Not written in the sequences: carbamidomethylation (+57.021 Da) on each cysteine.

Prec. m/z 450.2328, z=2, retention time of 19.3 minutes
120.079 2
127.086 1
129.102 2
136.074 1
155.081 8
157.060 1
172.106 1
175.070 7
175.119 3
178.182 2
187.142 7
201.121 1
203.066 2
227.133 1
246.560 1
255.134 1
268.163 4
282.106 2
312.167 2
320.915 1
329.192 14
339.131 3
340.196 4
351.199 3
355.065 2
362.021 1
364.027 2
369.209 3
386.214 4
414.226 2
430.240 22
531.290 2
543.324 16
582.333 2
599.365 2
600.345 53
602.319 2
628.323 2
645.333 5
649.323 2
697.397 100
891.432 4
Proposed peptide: DSPGLTPGR (99%)
PTMs: none
Error: +0.2 ppm
Share of listed intensity explained: 82%
Backbone bonds with an ion: 6 of 8
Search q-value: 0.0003
Protein match: Medium-chain specific acyl-CoA dehydrogenase, mitochondrial (Mcad, Q9VSA3)
Species: Drosophila melanogaster
Neutral mass: 898.451 Da
Order not fixed by the main ion series: D1-S2, P7-G8
Marked peaks: 697.397 y7, 600.345 y6, 430.240 y4, 543.324 y5, 329.192 y3, 155.081 int PG, 175.070 a2, 340.196 y7-H2O++, 268.163 int PGL, 175.119 y1, 369.209 int PGLT, 339.131 b4-H2O, 203.066 b2, 282.106 b3-H2O, 582.333 y6-H2O, 312.167 y3-NH3, 127.086 int PG-CO

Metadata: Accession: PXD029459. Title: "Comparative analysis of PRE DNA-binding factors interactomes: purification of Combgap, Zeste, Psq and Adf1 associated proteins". Sample origin: Drosophila melanogaster. The sample: strain: S2 cells; material: nuclear extract; extract: immunoprecipitation eluate. Proteolytic enzyme: trypsin. Spectra from Orbitrap Fusion Lumos.